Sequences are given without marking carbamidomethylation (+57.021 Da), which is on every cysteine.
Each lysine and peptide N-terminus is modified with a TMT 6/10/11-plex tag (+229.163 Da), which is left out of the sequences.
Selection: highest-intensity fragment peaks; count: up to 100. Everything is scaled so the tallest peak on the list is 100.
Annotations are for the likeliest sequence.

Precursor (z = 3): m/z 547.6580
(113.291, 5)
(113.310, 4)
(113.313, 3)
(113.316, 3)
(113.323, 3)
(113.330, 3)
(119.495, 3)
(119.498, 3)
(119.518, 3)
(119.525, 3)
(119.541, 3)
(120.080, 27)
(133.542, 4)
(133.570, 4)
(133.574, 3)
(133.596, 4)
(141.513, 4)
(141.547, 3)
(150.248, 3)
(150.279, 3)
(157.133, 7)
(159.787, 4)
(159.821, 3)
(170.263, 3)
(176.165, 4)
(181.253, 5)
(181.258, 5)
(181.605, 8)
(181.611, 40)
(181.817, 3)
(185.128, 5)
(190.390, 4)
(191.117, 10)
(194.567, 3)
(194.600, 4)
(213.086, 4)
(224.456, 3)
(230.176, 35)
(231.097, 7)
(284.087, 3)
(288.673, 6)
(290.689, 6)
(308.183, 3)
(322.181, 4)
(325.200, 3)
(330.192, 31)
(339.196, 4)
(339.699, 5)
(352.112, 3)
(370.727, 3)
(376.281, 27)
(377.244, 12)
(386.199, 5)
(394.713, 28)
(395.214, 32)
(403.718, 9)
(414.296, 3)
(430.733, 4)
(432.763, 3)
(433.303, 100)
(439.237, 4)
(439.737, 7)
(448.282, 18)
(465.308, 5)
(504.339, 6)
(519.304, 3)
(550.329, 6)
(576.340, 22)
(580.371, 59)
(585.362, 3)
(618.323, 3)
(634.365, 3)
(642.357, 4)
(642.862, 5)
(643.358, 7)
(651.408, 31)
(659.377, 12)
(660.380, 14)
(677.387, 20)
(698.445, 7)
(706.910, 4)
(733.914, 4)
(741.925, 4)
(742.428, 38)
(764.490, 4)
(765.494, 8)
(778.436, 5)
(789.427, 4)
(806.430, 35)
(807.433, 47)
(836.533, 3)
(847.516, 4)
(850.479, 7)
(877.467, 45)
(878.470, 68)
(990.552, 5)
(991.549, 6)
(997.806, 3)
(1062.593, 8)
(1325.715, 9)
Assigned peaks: 376.281 y1 +K | 433.303 y2 +G | 580.371 y3 +F | 290.689 y3++ | 651.408 y4 +A | 764.490 y5 +L | 377.244 b1 +F | 448.282 b2 +A | 576.340 b3 +Q | 677.387 b4 +T | 806.430 b5 +E | 877.467 b6 +A | 990.552 b7 +L | 659.377 b4-H2O | 778.436 a5 | 120.080 imm F | 991.549 b7 isotope
Proposed peptide: FAQTEALAFGK - very high
Molecular formula: C71[13C]8H123N15[15N]2O20 | Precursor error: +11.1 ppm | Explained intensity: 40% | Protein: Glucose-6-phosphate isomerase (pgi, P0A6T2) | Position in protein: 425-435 | Protein's organism: Escherichia coli | Precursor neutral mass: 1639.952 Da | Order not shown by the fragments: none

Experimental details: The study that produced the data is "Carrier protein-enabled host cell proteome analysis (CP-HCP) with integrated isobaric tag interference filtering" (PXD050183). The analysed material came from Escherichia coli. Experimental condition: strain: DH5-alpha; material: cell lysate digest; medium: LB broth. Cleaved with trypsin. Note that the data were acquired on Orbitrap Fusion with HCD fragmentation.